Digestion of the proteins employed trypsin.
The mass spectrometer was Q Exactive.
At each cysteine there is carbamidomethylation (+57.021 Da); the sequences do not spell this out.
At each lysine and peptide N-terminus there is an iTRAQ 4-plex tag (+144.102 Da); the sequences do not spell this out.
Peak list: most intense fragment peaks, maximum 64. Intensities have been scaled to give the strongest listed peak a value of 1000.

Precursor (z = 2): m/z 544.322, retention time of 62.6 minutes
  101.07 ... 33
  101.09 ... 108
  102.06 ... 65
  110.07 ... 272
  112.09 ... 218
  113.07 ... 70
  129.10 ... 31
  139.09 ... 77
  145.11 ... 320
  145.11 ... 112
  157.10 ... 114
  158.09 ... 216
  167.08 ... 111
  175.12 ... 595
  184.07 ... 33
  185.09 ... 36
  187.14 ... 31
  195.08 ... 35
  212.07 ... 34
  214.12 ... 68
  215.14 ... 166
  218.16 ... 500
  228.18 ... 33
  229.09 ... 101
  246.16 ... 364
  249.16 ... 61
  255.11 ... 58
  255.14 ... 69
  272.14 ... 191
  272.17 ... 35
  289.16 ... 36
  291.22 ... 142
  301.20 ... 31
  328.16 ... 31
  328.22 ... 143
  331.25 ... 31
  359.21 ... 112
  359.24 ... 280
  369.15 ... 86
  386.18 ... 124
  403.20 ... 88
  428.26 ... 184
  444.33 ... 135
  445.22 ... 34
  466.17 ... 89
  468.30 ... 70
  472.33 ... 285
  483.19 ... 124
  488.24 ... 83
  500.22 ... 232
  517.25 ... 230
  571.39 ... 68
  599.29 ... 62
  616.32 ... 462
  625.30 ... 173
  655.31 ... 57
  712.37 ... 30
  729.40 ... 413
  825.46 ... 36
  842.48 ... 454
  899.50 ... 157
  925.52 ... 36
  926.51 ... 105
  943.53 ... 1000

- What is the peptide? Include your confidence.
  TLLVNNNR (prob. 99%)

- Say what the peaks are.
  112.09 -> immonium R-NH3 | 145.11 -> whole tag | 158.09 -> y1-NH3 | 175.12 -> y1 | 214.12 -> internal-VN | 218.16 -> a1 | 229.09 -> internal-NN | 246.16 -> b1 | 272.14 -> y2-NH3 | 289.16 -> y2 | 328.16 -> internal-VNN | 331.25 -> a2 | 359.24 -> b2 | 386.18 -> y3-NH3 | 403.20 -> y3 | 444.33 -> a3 | 472.33 -> b3 | 500.22 -> y4-NH3 | 517.25 -> y4 | 571.39 -> b4 | 599.29 -> y5-NH3 | 616.32 -> y5 | 712.37 -> y6-NH3 | 729.40 -> y6 | 825.46 -> y7-NH3 | 842.48 -> y7

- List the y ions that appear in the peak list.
  y1, y2, y3, y4, y5, y6 and y7.

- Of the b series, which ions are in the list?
  b1, b2, b3 and b4.

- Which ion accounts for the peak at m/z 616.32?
  m/z 616.32 is identified as y5, representing the last 5 residues (VNNNR), charge 1+.